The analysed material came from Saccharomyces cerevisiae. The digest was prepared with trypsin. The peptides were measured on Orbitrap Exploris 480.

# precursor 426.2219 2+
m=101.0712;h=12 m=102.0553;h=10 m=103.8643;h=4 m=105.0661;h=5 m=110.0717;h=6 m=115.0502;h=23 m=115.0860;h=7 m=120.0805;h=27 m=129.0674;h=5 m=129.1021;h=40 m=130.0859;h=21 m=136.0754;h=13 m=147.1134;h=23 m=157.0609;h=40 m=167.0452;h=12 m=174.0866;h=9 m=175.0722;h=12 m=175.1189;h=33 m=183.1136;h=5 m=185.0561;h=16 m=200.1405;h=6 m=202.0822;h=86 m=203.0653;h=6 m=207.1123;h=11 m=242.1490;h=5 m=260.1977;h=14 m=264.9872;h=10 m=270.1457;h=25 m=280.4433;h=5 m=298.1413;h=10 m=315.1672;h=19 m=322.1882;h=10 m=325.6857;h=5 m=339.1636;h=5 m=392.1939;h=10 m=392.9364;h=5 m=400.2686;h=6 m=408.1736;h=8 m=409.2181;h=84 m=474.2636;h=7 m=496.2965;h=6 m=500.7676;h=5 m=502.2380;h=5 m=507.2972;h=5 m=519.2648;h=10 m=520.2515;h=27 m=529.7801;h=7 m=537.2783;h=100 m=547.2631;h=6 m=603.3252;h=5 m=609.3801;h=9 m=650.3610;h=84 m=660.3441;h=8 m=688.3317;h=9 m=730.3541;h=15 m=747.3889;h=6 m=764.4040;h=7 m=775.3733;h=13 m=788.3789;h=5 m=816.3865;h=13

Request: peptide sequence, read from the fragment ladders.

Precursor m/z 426.2219, charge 2+, neutral mass 850.429 Da.

y series, C-terminal end first, starting from the mass of water plus a proton (19.018):
y1 175.1189: +156.1011 = R
y2 322.1882: +147.0693 = F
y3 409.2181: +87.0299 = S
y4 537.2783: +128.0602 = Q
y5 650.3610: +113.0827 = L/I
y6 764.4040: +114.0430 = N
Difference between MH+ and the last y ion: 87.03 = S

b series (read from the N-terminus; start 1.007, a proton):
b2 202.0822: +201.0749 = possibly N + S (order not shown)
b3 315.1672: +113.0850 = L/I

Spectrum assigned to SNLQSFR (calc. 850.430 Da). The ladders do not distinguish L from I.

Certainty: very strong, 99%
Labelled peaks: 175.1189 (y1), 322.1882 (y2), 409.2181 (y3), 537.2783 (y4), 650.3610 (y5), 325.6857 (y5^2), 764.4040 (y6), 202.0822 (b2), 315.1672 (b3), 392.1939 (y3-NH3), 519.2648 (y4-H2O), 520.2515 (y4-NH3), 185.0561 (b2-NH3), 298.1413 (b3-NH3), 174.0866 (a2), 242.1490 (internal LQ), 101.0712 (imm. Q), 120.0805 (imm. F)